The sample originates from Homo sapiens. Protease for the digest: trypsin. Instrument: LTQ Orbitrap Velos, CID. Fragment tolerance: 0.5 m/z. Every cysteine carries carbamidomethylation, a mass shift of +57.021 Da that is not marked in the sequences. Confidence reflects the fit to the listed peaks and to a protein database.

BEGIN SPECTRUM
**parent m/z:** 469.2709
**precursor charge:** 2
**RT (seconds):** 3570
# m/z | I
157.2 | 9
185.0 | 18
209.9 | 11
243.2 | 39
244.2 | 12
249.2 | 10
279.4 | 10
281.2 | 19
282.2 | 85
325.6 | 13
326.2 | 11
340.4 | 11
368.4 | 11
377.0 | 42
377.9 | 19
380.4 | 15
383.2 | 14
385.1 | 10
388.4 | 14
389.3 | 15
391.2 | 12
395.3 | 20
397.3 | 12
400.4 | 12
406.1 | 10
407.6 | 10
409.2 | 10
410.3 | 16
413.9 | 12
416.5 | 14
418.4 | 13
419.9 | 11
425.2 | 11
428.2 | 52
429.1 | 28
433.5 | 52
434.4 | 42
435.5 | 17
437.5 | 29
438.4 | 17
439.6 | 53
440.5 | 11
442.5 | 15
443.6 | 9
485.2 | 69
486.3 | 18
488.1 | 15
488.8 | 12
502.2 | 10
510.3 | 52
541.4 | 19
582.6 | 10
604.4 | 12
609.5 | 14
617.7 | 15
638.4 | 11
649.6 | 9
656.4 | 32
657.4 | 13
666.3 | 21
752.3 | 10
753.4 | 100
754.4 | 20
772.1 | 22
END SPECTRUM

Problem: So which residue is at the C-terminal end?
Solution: Residue: arginine (R).

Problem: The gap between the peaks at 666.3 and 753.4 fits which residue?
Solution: A gap of 87.1 fits serine (S), residue mass 87.0.

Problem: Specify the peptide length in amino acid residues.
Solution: 9 amino acid residues.

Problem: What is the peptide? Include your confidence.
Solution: AISGVLDPR[Label:13C(6)15N(4)]
Conf.: near certain

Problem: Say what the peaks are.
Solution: y2 = 282.2 | y3 = 397.3 | y4 = 510.3 | y5 = 609.5 | y6 = 666.3 | y7 = 753.4 | b5 = 428.2 | b7 = 656.4 | b7-H2O = 638.4 | y1 or b2 = 185.0 | b7 isotope = 657.4 | y7 isotope = 754.4

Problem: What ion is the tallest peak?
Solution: m/z 753.4 is identified as y7, representing the last 7 residues (SGVLDPR), charge 1+.